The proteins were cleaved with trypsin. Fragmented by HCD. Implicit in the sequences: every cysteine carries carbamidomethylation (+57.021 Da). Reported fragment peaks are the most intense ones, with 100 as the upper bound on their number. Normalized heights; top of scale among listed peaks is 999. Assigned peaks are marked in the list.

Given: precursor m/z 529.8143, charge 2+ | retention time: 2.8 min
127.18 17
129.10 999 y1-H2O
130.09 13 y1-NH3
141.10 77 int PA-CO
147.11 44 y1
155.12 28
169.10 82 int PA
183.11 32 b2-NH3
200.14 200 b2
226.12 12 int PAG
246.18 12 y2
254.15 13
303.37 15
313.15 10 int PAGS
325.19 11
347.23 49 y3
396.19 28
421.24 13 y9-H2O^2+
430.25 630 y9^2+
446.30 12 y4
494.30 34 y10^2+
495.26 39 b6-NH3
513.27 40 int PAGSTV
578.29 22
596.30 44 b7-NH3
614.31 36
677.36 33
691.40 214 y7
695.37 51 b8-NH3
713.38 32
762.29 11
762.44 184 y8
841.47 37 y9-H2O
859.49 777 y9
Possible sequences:
1. AKPAGSTVTVK [99%]
Mods: none; Monoisotopic mass: 1057.6132 Da; Precursor error: +0.8 ppm; Matched intensity: 94%; Cleavages seen: 8 of 10; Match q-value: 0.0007; Precursor neutral mass: 1057.614 Da; Stretches of unproven order: G5-T7